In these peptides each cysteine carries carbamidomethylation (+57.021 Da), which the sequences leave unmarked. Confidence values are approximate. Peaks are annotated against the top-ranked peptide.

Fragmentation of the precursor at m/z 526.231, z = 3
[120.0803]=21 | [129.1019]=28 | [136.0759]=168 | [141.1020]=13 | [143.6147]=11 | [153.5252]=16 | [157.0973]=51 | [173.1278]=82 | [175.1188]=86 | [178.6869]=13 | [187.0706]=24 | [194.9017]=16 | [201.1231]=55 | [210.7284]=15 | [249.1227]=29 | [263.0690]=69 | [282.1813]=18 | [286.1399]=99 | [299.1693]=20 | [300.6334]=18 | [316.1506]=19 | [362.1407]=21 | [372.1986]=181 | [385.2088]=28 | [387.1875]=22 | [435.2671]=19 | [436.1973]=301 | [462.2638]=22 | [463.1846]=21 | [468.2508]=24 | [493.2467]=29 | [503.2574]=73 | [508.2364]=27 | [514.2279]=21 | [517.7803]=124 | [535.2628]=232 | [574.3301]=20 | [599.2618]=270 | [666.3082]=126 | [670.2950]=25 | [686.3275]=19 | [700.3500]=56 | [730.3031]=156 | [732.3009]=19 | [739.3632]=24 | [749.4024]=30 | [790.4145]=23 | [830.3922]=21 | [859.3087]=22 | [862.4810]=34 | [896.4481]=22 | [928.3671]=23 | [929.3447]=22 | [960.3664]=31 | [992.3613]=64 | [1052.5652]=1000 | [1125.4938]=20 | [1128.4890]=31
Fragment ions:
129.1019,a2
136.0759,imm Y
157.0973,b2
175.1188,y1
286.1399,b3
316.1506,internal TVD
362.1407,internal VDM[Oxidation]
372.1986,y4-CH4SO
385.2088,b4
387.1875,internal GEVT
436.1973,y4
463.1846,internal TVDM[Oxidation]
535.2628,y5-CH4SO
599.2618,y5
700.3500,b7
730.3031,y6
928.3671,y8-CH4SO
992.3613,y8
1128.4890,y10-CH4SO
Possible identities:
#1 VGEVTVDM[Oxidation]MYGGM[Oxidation]R: strong
Theoretical neutral mass: 1575.6731 Da | Cleavages seen: 9 of 13 | Precursor neutral mass: 1575.671 Da

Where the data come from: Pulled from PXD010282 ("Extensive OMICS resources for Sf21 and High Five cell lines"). Species listed for the study: Spodoptera frugiperda and Trichoplusia ni. The digestion used trypsin. Where isotope peaks gave a fragment's charge, it was converted to its singly charged m/z.